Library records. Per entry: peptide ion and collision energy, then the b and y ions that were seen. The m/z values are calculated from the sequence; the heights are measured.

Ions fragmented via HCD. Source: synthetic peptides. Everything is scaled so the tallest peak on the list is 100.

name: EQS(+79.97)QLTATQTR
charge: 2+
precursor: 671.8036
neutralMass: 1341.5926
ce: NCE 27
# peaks
175.119 / 4% <y1>
258.108 / 9% <b2>
276.167 / 9% <y2>
404.225 / 13% <y3>
425.107 / 2% <b3>
505.273 / 32% <y4>
553.165 / 2% <b4>
576.310 / 46% <y5>
607.282 / 2% <y10++>
677.358 / 100% <y6>
790.442 / 37% <y7>
918.500 / 9% <y8>
1085.499 / 13% <y9>

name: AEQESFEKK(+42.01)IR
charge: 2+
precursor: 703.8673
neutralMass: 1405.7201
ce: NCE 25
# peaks
175.119 / 13% <y1>
201.087 / 12% <b2>
288.203 / 8% <y2>
329.146 / 17% <b3>
458.188 / 15% <b4>
458.309 / 17% <y3>
475.277 / 10% <y7++>
539.798 / 10% <y8++>
545.220 / 3% <b5>
586.404 / 19% <y4>
603.828 / 100% <y9++>
668.349 / 18% <y10++>
715.446 / 23% <y5>
821.331 / 7% <b7>
862.515 / 24% <y6>
949.547 / 48% <y7>
1078.589 / 33% <y8>
1119.532 / 3% <b9>
1206.648 / 11% <y9>
1232.616 / 12% <b10>

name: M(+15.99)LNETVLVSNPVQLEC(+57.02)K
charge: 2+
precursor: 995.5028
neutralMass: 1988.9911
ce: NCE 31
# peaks
147.113 / 16% <y1>
261.127 / 38% <b2>
307.143 / 25% <y2>
375.170 / 27% <b3>
436.186 / 16% <y3>
504.212 / 22% <b4>
549.270 / 31% <y4>
605.260 / 9% <b5>
677.329 / 27% <y5>
704.328 / 12% <b6>
817.412 / 18% <b7>
873.450 / 74% <y7>
987.493 / 34% <y8>
1074.525 / 100% <y9>
1173.593 / 55% <y10>
1286.677 / 72% <y11>
1385.746 / 32% <y12>
1486.793 / 17% <y13>
1615.836 / 8% <y14>

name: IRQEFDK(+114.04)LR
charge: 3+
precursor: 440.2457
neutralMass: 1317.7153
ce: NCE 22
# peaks
175.119 / 30% <y1>
199.629 / 2% <b3++>
264.150 / 27% <b4++>
265.674 / 20% <y3++>
270.192 / 11% <b2>
288.203 / 72% <y2>
323.188 / 19% <y4++>
337.685 / 15% <b5++>
395.198 / 29% <b6++>
396.722 / 29% <y5++>
398.251 / 12% <b3>
516.267 / 26% <b7++>
525.272 / 2% <y7++>
527.294 / 100% <b4>
530.341 / 55% <y3>
572.809 / 6% <b8++>
645.368 / 84% <y4>
674.362 / 19% <b5>
789.389 / 14% <b6>
792.436 / 12% <y5>
1031.527 / 1% <b7>

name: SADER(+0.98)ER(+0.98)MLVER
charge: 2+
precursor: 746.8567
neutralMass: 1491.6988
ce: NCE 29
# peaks
159.076 / 27% <b2>
175.119 / 36% <y1>
274.103 / 53% <b3>
304.162 / 66% <y2>
403.146 / 31% <b4>
403.230 / 81% <y3>
516.314 / 77% <y4>
545.787 / 6% <y8++>
647.354 / 100% <y5>
804.440 / 48% <y6>
933.482 / 79% <y7>
1090.567 / 12% <y8>

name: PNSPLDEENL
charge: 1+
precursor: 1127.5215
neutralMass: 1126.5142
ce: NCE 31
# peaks
212.103 / 32% <b2>
299.135 / 76% <b3>
509.272 / 24% <b5>
624.299 / 45% <b6>
753.341 / 20% <b7>
829.394 / 100% <y7>
882.384 / 29% <b8>
916.426 / 29% <y8>
996.427 / 23% <b9>

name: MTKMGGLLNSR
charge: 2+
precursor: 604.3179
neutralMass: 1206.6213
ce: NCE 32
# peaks
175.119 / 6% <y1>
233.095 / 9% <b2>
361.190 / 11% <b3>
376.194 / 5% <y3>
488.274 / 47% <y9++>
489.278 / 9% <y4>
492.231 / 16% <b4>
538.798 / 15% <y10++>
549.252 / 2% <b5>
602.362 / 4% <y5>
659.383 / 16% <y6>
716.405 / 95% <y7>
832.442 / 2% <b8>
847.445 / 100% <y8>
975.540 / 20% <y9>
1076.588 / 6% <y10>